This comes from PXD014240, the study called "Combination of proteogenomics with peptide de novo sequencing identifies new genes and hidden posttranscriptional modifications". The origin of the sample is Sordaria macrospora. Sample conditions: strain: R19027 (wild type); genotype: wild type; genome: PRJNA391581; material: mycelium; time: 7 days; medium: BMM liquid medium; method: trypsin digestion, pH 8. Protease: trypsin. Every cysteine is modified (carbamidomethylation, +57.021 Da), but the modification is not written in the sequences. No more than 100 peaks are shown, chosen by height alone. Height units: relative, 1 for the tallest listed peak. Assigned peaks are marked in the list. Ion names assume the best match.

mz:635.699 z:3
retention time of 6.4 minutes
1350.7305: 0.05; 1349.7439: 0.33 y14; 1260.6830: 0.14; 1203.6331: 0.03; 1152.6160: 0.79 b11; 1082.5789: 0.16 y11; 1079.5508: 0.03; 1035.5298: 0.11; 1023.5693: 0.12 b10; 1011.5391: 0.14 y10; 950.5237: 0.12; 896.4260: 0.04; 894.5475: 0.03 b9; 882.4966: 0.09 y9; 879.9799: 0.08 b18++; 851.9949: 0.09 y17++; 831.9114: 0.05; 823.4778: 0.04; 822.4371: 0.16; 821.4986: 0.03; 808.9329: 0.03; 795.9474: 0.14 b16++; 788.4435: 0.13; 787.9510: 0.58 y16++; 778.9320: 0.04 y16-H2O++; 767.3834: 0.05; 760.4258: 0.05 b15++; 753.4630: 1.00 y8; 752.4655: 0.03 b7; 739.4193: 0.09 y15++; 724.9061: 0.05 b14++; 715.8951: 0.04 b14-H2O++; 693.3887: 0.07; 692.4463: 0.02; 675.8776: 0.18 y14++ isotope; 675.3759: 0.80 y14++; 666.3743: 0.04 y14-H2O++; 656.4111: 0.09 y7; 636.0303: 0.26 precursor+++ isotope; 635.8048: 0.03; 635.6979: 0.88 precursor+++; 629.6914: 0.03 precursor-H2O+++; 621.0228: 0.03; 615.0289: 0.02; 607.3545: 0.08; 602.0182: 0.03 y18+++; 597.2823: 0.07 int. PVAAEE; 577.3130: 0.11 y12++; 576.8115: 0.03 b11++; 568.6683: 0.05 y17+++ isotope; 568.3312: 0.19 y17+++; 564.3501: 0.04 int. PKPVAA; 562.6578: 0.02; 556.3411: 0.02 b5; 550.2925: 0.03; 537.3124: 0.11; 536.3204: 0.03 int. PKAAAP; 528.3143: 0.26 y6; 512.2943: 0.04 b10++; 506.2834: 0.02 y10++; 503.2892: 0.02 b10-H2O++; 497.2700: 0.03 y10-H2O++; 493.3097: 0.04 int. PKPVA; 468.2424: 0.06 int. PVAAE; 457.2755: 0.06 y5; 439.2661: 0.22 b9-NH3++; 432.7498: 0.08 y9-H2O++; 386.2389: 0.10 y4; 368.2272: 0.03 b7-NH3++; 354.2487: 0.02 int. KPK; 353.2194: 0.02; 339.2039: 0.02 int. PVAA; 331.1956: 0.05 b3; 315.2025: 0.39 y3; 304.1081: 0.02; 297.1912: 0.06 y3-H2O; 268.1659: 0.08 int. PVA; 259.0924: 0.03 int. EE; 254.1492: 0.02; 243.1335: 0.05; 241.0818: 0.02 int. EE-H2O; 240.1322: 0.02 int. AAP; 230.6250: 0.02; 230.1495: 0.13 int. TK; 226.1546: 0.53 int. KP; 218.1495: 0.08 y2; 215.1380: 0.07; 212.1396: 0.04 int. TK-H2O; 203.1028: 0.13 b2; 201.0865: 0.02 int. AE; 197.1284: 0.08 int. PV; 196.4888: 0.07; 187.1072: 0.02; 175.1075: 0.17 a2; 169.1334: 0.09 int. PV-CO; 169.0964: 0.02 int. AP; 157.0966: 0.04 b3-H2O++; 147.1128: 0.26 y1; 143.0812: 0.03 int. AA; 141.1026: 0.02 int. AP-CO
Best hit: TTKPKPVAAEEPKAAAPAK (prob. 0.99)
Mods: none; Chemical formula: C85H145N23O26; Theoretical neutral mass: 1904.0731 Da; Explained intensity: 85%; Backbone bonds with an ion: 17 of 18; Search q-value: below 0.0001; Taxon: Sordaria macrospora; Precursor neutral mass: 1904.075 Da; Order not shown by the fragments: P6-V7